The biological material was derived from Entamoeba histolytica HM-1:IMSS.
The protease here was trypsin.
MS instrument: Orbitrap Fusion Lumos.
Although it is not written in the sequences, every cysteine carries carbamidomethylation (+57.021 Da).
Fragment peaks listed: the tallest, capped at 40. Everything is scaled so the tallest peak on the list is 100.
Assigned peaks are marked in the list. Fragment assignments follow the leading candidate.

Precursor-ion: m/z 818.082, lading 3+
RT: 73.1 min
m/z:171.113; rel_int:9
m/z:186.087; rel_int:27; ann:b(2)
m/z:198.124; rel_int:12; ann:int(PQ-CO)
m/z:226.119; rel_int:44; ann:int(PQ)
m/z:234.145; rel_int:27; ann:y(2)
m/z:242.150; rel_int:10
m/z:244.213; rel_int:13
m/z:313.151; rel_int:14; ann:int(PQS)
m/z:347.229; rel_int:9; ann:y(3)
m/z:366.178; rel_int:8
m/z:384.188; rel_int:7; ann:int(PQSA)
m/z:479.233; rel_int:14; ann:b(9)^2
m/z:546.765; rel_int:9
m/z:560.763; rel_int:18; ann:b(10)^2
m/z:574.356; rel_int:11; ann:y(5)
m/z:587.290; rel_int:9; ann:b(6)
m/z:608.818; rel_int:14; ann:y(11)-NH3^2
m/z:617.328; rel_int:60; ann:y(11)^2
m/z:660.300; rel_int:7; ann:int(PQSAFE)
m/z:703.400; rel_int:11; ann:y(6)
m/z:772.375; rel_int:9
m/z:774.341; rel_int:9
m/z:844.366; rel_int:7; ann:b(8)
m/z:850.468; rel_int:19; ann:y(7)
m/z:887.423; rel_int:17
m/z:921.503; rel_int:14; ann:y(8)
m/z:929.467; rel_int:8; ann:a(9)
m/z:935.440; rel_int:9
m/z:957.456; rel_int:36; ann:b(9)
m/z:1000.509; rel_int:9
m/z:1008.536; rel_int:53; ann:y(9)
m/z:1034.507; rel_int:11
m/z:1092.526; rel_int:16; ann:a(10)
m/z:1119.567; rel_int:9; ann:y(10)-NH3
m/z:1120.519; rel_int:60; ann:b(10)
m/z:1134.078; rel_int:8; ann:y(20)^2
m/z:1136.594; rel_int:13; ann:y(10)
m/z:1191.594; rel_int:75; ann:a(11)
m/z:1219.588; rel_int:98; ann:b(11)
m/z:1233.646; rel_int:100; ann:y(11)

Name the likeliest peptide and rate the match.
1) NASGTRPCLYVPQSAFENLISK (very strong)

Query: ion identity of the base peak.
The peak at m/z 1233.646 is the ion y(11), which here means the last 11 residues (PQSAFENLISK), charge 1+.

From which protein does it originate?
Dynamin-like protein (EHI_052740, C4M3R5), residues 386 to 407.

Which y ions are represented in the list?
y2, y3, y5, y6, y7, y8, y9, y10, y11 and y20.